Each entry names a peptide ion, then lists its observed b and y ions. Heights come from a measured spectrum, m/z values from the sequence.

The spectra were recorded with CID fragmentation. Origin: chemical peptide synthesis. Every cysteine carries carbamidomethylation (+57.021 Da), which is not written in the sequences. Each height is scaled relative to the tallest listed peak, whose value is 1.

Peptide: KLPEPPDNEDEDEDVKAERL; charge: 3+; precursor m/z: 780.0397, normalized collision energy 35
mass_to_charge:935.9187 i:1.00 annotation:y16++ / mass_to_charge:1048.9664 i:0.67 annotation:y18++ / mass_to_charge:1105.5084 i:0.09 annotation:y19++
mass_to_charge:488.2827 i:0.07 annotation:y4 / mass_to_charge:480.2614 i:0.06 annotation:y8++ / mass_to_charge:616.3777 i:0.06 annotation:y5
mass_to_charge:358.2267 i:0.05 annotation:y6++ / mass_to_charge:602.2962 i:0.05 annotation:y10++ / mass_to_charge:887.3923 i:0.05 annotation:y15++
mass_to_charge:468.2816 i:0.04 annotation:b4 / mass_to_charge:715.4461 i:0.04 annotation:y6 / mass_to_charge:861.8707 i:0.02 annotation:b15++
mass_to_charge:959.5156 i:0.02 annotation:y8 / mass_to_charge:537.7749 i:0.02 annotation:y9++ / mass_to_charge:830.4730 i:0.02 annotation:y7
mass_to_charge:1135.5266 i:0.02 annotation:b10 / mass_to_charge:662.3872 i:0.02 annotation:b6 / mass_to_charge:838.8659 i:0.02 annotation:y14++
mass_to_charge:1000.4400 i:0.02 annotation:y17++ / mass_to_charge:242.1863 i:0.01 annotation:b2 / mass_to_charge:1025.9580 i:0.01 annotation:b18++
mass_to_charge:961.4367 i:0.01 annotation:b17++ / mass_to_charge:1379.5962 i:0.01 annotation:b12 / mass_to_charge:1203.5852 i:0.01 annotation:y10
mass_to_charge:415.7402 i:0.01 annotation:y7++ / mass_to_charge:812.3365 i:0.01 annotation:b14++ / mass_to_charge:417.2456 i:0.01 annotation:y3
mass_to_charge:659.8097 i:0.01 annotation:y11++ / mass_to_charge:308.6925 i:0.01 annotation:y5++ / mass_to_charge:1623.6656 i:0.01 annotation:b14
mass_to_charge:1561.6976 i:0.01 annotation:y13 / mass_to_charge:724.3310 i:0.01 annotation:y12++ / mass_to_charge:1074.5426 i:0.01 annotation:y9
mass_to_charge:288.2030 i:0.01 annotation:y2 / mass_to_charge:1264.5692 i:0.01 annotation:b11 / mass_to_charge:1020.4996 i:0.01 annotation:b9
mass_to_charge:925.9182 i:0.01 annotation:b16++ / mass_to_charge:1318.6121 i:0.01 annotation:y11 / mass_to_charge:1722.7341 i:0.01 annotation:b15
mass_to_charge:568.2669 i:0.01 annotation:b10++ / mass_to_charge:754.8230 i:0.01 annotation:b13++ / mass_to_charge:690.3017 i:0.01 annotation:b12++
mass_to_charge:1508.6387 i:0.01 annotation:b13 / mass_to_charge:891.4570 i:0.01 annotation:b8 / mass_to_charge:1447.6547 i:0.01 annotation:y12
mass_to_charge:339.2391 i:0.01 annotation:b3 / mass_to_charge:510.7535 i:0.01 annotation:b9++ / mass_to_charge:565.3344 i:0.01 annotation:b5
mass_to_charge:632.7882 i:0.01 annotation:b11++ / mass_to_charge:389.2107 i:0.01 annotation:b7++ / mass_to_charge:1773.7773 i:0.01 annotation:y15
mass_to_charge:1104.0085 i:0.01 annotation:b19++ / mass_to_charge:446.2322 i:0.01 annotation:b8++ / mass_to_charge:1870.8301 i:0.01 annotation:y16
mass_to_charge:234.6445 i:0.01 annotation:b4++ / mass_to_charge:283.1708 i:0.01 annotation:b5++ / mass_to_charge:1676.7246 i:0.01 annotation:y14
mass_to_charge:781.3525 i:0.01 annotation:y13++

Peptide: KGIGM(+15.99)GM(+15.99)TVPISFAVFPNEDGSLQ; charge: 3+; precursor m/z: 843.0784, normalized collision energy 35
mass_to_charge:761.3939 i:1.00 annotation:b15++ / mass_to_charge:1006.4476 i:0.85 annotation:y9 / mass_to_charge:762.3264 i:0.67 annotation:y7
mass_to_charge:859.3792 i:0.41 annotation:y8 / mass_to_charge:907.4376 i:0.36 annotation:b9 / mass_to_charge:1134.5374 i:0.31 annotation:b22++
mass_to_charge:834.9280 i:0.13 annotation:b16++ / mass_to_charge:711.8596 i:0.13 annotation:b14++ / mass_to_charge:808.3692 i:0.12 annotation:b8
mass_to_charge:1105.5160 i:0.12 annotation:y10 / mass_to_charge:454.2224 i:0.08 annotation:b9++ / mass_to_charge:676.3411 i:0.08 annotation:b13++
mass_to_charge:1176.5531 i:0.07 annotation:y11 / mass_to_charge:1117.5745 i:0.06 annotation:b11 / mass_to_charge:559.2908 i:0.05 annotation:b11++
mass_to_charge:1062.5106 i:0.05 annotation:b20++ / mass_to_charge:560.2861 i:0.04 annotation:b6 / mass_to_charge:602.8069 i:0.04 annotation:b12++
mass_to_charge:1620.7904 i:0.03 annotation:y15 / mass_to_charge:1004.4904 i:0.03 annotation:b10 / mass_to_charge:503.2646 i:0.03 annotation:b5
mass_to_charge:648.2835 i:0.03 annotation:y6 / mass_to_charge:707.3215 i:0.03 annotation:b7 / mass_to_charge:260.1605 i:0.02 annotation:y2
mass_to_charge:1410.6536 i:0.02 annotation:y13 / mass_to_charge:940.4759 i:0.02 annotation:b18++ / mass_to_charge:519.2409 i:0.02 annotation:y5
mass_to_charge:1204.6064 i:0.02 annotation:b12 / mass_to_charge:404.2140 i:0.01 annotation:y4 / mass_to_charge:1323.6216 i:0.01 annotation:y12
mass_to_charge:299.2078 i:0.01 annotation:b3 / mass_to_charge:1521.7804 i:0.01 annotation:b15 / mass_to_charge:1351.6748 i:0.01 annotation:b13
mass_to_charge:356.2292 i:0.01 annotation:b4 / mass_to_charge:1523.7377 i:0.01 annotation:y14 / mass_to_charge:347.1925 i:0.01 annotation:y3
mass_to_charge:1422.7119 i:0.01 annotation:b14 / mass_to_charge:354.1644 i:0.01 annotation:b7++ / mass_to_charge:1820.9065 i:0.01 annotation:y17
mass_to_charge:1668.8488 i:0.01 annotation:b16 / mass_to_charge:1719.8589 i:0.01 annotation:y16 / mass_to_charge:252.1360 i:0.01 annotation:b5++

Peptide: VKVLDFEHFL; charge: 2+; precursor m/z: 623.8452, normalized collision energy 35
mass_to_charge:1019.5197 i:1.00 annotation:y8 / mass_to_charge:558.2979 i:0.81 annotation:b9++ / mass_to_charge:920.4512 i:0.56 annotation:y7
mass_to_charge:692.3402 i:0.45 annotation:y5 / mass_to_charge:807.3672 i:0.43 annotation:y6 / mass_to_charge:555.3501 i:0.37 annotation:b5
mass_to_charge:968.5200 i:0.36 annotation:b8 / mass_to_charge:545.2719 i:0.28 annotation:y4 / mass_to_charge:484.7636 i:0.26 annotation:b8++
mass_to_charge:574.3110 i:0.25 annotation:y9++ / mass_to_charge:228.1707 i:0.17 annotation:b2 / mass_to_charge:327.2391 i:0.14 annotation:b3
mass_to_charge:416.2292 i:0.13 annotation:y3 / mass_to_charge:416.2342 i:0.13 annotation:b7++ / mass_to_charge:279.1703 i:0.12 annotation:y2
mass_to_charge:440.3231 i:0.12 annotation:b4 / mass_to_charge:831.4611 i:0.11 annotation:b7 / mass_to_charge:702.4185 i:0.08 annotation:b6
mass_to_charge:510.2635 i:0.04 annotation:y8++ / mass_to_charge:1115.5884 i:0.01 annotation:b9 / mass_to_charge:1147.6146 i:0.01 annotation:y9
mass_to_charge:460.7292 i:0.01 annotation:y7++ / mass_to_charge:278.1787 i:0.01 annotation:b5++ / mass_to_charge:404.1872 i:0.01 annotation:y6++

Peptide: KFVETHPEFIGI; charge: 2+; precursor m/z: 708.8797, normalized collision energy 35
mass_to_charge:614.8217 i:1.00 annotation:b10++ / mass_to_charge:558.2797 i:0.59 annotation:b9++ / mass_to_charge:742.3882 i:0.46 annotation:b6
mass_to_charge:643.3324 i:0.44 annotation:b11++ / mass_to_charge:675.3712 i:0.40 annotation:y6 / mass_to_charge:1288.6572 i:0.14 annotation:y11
mass_to_charge:1115.5520 i:0.13 annotation:b9 / mass_to_charge:968.4836 i:0.12 annotation:b8 / mass_to_charge:605.3293 i:0.09 annotation:b5
mass_to_charge:484.7455 i:0.09 annotation:b8++ / mass_to_charge:1141.5887 i:0.08 annotation:y10 / mass_to_charge:913.4778 i:0.08 annotation:y8
mass_to_charge:812.4301 i:0.07 annotation:y7 / mass_to_charge:1042.5204 i:0.06 annotation:y9 / mass_to_charge:504.2816 i:0.04 annotation:b4
mass_to_charge:1228.6361 i:0.04 annotation:b10 / mass_to_charge:449.2758 i:0.03 annotation:y4 / mass_to_charge:375.2391 i:0.03 annotation:b3
mass_to_charge:302.2074 i:0.02 annotation:y3 / mass_to_charge:644.8323 i:0.02 annotation:y11++ / mass_to_charge:276.1707 i:0.01 annotation:b2
mass_to_charge:578.3184 i:0.01 annotation:y5 / mass_to_charge:839.4410 i:0.01 annotation:b7 / mass_to_charge:1285.6576 i:0.01 annotation:b11
mass_to_charge:571.2980 i:0.01 annotation:y10++ / mass_to_charge:371.6978 i:0.01 annotation:b6++ / mass_to_charge:457.2425 i:0.01 annotation:y8++
mass_to_charge:420.2242 i:0.01 annotation:b7++ / mass_to_charge:521.7639 i:0.01 annotation:y9++

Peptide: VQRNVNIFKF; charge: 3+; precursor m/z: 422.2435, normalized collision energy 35
mass_to_charge:412.7405 i:1.00 annotation:b7++ / mass_to_charge:166.0863 i:0.56 annotation:y1 / mass_to_charge:519.2982 i:0.51 annotation:y8++
mass_to_charge:441.2476 i:0.38 annotation:y7++ / mass_to_charge:441.2496 i:0.38 annotation:y3 / mass_to_charge:550.3222 i:0.37 annotation:b9++
mass_to_charge:384.2262 i:0.35 annotation:y6++ / mass_to_charge:384.2354 i:0.35 annotation:b3 / mass_to_charge:554.3337 i:0.34 annotation:y4
mass_to_charge:356.1985 i:0.28 annotation:b6++ / mass_to_charge:583.3275 i:0.28 annotation:y9++ / mass_to_charge:668.3766 i:0.22 annotation:y5
mass_to_charge:299.1770 i:0.16 annotation:b5++ / mass_to_charge:498.2783 i:0.15 annotation:b4 / mass_to_charge:597.3467 i:0.11 annotation:b5
mass_to_charge:294.1812 i:0.08 annotation:y2 / mass_to_charge:228.1343 i:0.07 annotation:b2 / mass_to_charge:711.3896 i:0.07 annotation:b6
mass_to_charge:334.6920 i:0.06 annotation:y5++ / mass_to_charge:486.2747 i:0.05 annotation:b8++ / mass_to_charge:971.5421 i:0.02 annotation:b8
mass_to_charge:824.4737 i:0.02 annotation:b7 / mass_to_charge:221.1284 i:0.01 annotation:y3++ / mass_to_charge:767.4450 i:0.01 annotation:y6
mass_to_charge:192.6213 i:0.01 annotation:b3++

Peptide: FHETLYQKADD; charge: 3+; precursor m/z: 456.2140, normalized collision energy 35
mass_to_charge:576.2624 i:1.00 annotation:y5 / mass_to_charge:370.1665 i:0.97 annotation:y6++ / mass_to_charge:396.1898 i:0.88 annotation:b6++
mass_to_charge:628.3090 i:0.69 annotation:b5 / mass_to_charge:448.2038 i:0.45 annotation:y4 / mass_to_charge:617.2986 i:0.40 annotation:b10++
mass_to_charge:739.3257 i:0.39 annotation:y6 / mass_to_charge:314.6581 i:0.22 annotation:b5++ / mass_to_charge:515.2249 i:0.15 annotation:b4
mass_to_charge:288.6348 i:0.15 annotation:y5++ / mass_to_charge:610.2831 i:0.11 annotation:y10++ / mass_to_charge:791.3723 i:0.09 annotation:b6
mass_to_charge:249.0717 i:0.06 annotation:y2 / mass_to_charge:524.2665 i:0.05 annotation:b8++ / mass_to_charge:426.7085 i:0.04 annotation:y7++
mass_to_charge:414.1772 i:0.03 annotation:b3 / mass_to_charge:134.0448 i:0.03 annotation:y1 / mass_to_charge:285.1346 i:0.03 annotation:b2
mass_to_charge:320.1089 i:0.02 annotation:y3 / mass_to_charge:541.7537 i:0.02 annotation:y9++ / mass_to_charge:143.0709 i:0.01 annotation:b2++
mass_to_charge:258.1161 i:0.01 annotation:b4++ / mass_to_charge:919.4308 i:0.01 annotation:b7 / mass_to_charge:477.2324 i:0.01 annotation:y8++
mass_to_charge:852.4098 i:0.01 annotation:y7

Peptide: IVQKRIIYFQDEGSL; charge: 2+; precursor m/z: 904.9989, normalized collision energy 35
mass_to_charge:851.5825 i:1.00 annotation:b7 / mass_to_charge:1014.6459 i:0.78 annotation:b8 / mass_to_charge:702.9036 i:0.47 annotation:b11++
mass_to_charge:1161.7142 i:0.44 annotation:b9 / mass_to_charge:839.4516 i:0.40 annotation:b14++ / mass_to_charge:767.4248 i:0.36 annotation:b12++
mass_to_charge:795.3519 i:0.26 annotation:y7 / mass_to_charge:1289.7728 i:0.24 annotation:b10 / mass_to_charge:958.4153 i:0.24 annotation:y8
mass_to_charge:738.4985 i:0.18 annotation:b6 / mass_to_charge:1404.7998 i:0.18 annotation:b11 / mass_to_charge:648.2835 i:0.15 annotation:y6
mass_to_charge:625.4144 i:0.13 annotation:b5 / mass_to_charge:645.3901 i:0.11 annotation:b10++ / mass_to_charge:798.9227 i:0.11 annotation:y13++
mass_to_charge:520.2249 i:0.10 annotation:y5 / mass_to_charge:1340.6844 i:0.09 annotation:y11 / mass_to_charge:1468.7794 i:0.04 annotation:y12
mass_to_charge:1071.4993 i:0.04 annotation:y9 / mass_to_charge:405.1980 i:0.03 annotation:y4 / mass_to_charge:341.2183 i:0.03 annotation:b3
mass_to_charge:734.8934 i:0.03 annotation:y12++ / mass_to_charge:276.1554 i:0.03 annotation:y3 / mass_to_charge:581.3608 i:0.02 annotation:b9++
mass_to_charge:1596.8380 i:0.02 annotation:y13 / mass_to_charge:1184.5834 i:0.02 annotation:y10 / mass_to_charge:1533.8424 i:0.01 annotation:b12
mass_to_charge:670.8459 i:0.01 annotation:y11++ / mass_to_charge:469.3133 i:0.01 annotation:b4 / mass_to_charge:426.2949 i:0.01 annotation:b7++
mass_to_charge:1590.8639 i:0.01 annotation:b13 / mass_to_charge:1677.8959 i:0.01 annotation:b14 / mass_to_charge:1695.9065 i:0.01 annotation:y14

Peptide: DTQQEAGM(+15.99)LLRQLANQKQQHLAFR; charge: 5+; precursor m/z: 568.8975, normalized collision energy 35
mass_to_charge:635.3442 i:1.00 annotation:y10++ / mass_to_charge:655.3815 i:0.84 annotation:y16+++ / mass_to_charge:670.8627 i:0.69 annotation:y11++
mass_to_charge:617.6868 i:0.60 annotation:y15+++ / mass_to_charge:647.9985 i:0.57 annotation:b17+++ / mass_to_charge:747.0795 i:0.55 annotation:y19+++
mass_to_charge:690.6848 i:0.51 annotation:b18+++ / mass_to_charge:723.4005 i:0.43 annotation:y18+++ / mass_to_charge:506.3085 i:0.39 annotation:y4
mass_to_charge:643.3674 i:0.39 annotation:y5 / mass_to_charge:393.2245 i:0.32 annotation:y3 / mass_to_charge:602.2416 i:0.32 annotation:b5
mass_to_charge:473.1991 i:0.32 annotation:b4 / mass_to_charge:704.3934 i:0.29 annotation:y17+++ / mass_to_charge:730.3002 i:0.29 annotation:b7
mass_to_charge:673.2787 i:0.24 annotation:b6 / mass_to_charge:790.0938 i:0.21 annotation:y20+++ / mass_to_charge:579.9922 i:0.21 annotation:y14+++
mass_to_charge:694.3354 i:0.20 annotation:b12++ / mass_to_charge:217.0819 i:0.19 annotation:b2 / mass_to_charge:450.2459 i:0.18 annotation:y7++
mass_to_charge:733.3709 i:0.18 annotation:b19+++ / mass_to_charge:727.4048 i:0.17 annotation:y12++ / mass_to_charge:786.3959 i:0.13 annotation:b14++
mass_to_charge:345.1405 i:0.12 annotation:b3 / mass_to_charge:322.1874 i:0.12 annotation:y2 / mass_to_charge:791.4341 i:0.12 annotation:y13++
mass_to_charge:630.3061 i:0.12 annotation:b11++ / mass_to_charge:447.5776 i:0.11 annotation:y11+++ / mass_to_charge:175.1190 i:0.10 annotation:y1
mass_to_charge:485.2723 i:0.10 annotation:y12+++ / mass_to_charge:877.3356 i:0.10 annotation:b8 / mass_to_charge:386.2166 i:0.10 annotation:y6++
mass_to_charge:771.4260 i:0.08 annotation:y6 / mass_to_charge:423.8985 i:0.08 annotation:y10+++ / mass_to_charge:899.4846 i:0.07 annotation:y7
mass_to_charge:300.4997 i:0.07 annotation:y7+++ / mass_to_charge:253.6579 i:0.07 annotation:y4++ / mass_to_charge:832.7799 i:0.05 annotation:y21+++
mass_to_charge:343.1980 i:0.05 annotation:y8+++ / mass_to_charge:869.4846 i:0.05 annotation:y14++ / mass_to_charge:840.4310 i:0.05 annotation:b22+++
mass_to_charge:215.1273 i:0.05 annotation:y5+++ / mass_to_charge:843.4174 i:0.04 annotation:b15++ / mass_to_charge:875.4661 i:0.04 annotation:y22+++
mass_to_charge:907.4467 i:0.03 annotation:b16++ / mass_to_charge:909.1487 i:0.03 annotation:y23+++ / mass_to_charge:1027.5796 i:0.02 annotation:y8
mass_to_charge:889.4537 i:0.02 annotation:b23+++ / mass_to_charge:197.1159 i:0.02 annotation:y3++ / mass_to_charge:990.4197 i:0.02 annotation:b9
mass_to_charge:971.4942 i:0.02 annotation:b17++ / mass_to_charge:982.5687 i:0.02 annotation:y16++ / mass_to_charge:1035.5234 i:0.01 annotation:b18++
mass_to_charge:1103.5038 i:0.01 annotation:b10 / mass_to_charge:1155.6382 i:0.01 annotation:y9 / mass_to_charge:1099.5527 i:0.01 annotation:b19++
mass_to_charge:1084.5970 i:0.01 annotation:y18++ / mass_to_charge:1269.6810 i:0.01 annotation:y10 / mass_to_charge:1340.7181 i:0.01 annotation:y11
mass_to_charge:1168.0823 i:0.01 annotation:b20++ / mass_to_charge:1248.6663 i:0.01 annotation:y21++ / mass_to_charge:1224.6243 i:0.01 annotation:b21++
mass_to_charge:1184.6370 i:0.01 annotation:y20++ / mass_to_charge:1259.6049 i:0.01 annotation:b11 / mass_to_charge:1260.1428 i:0.01 annotation:b22++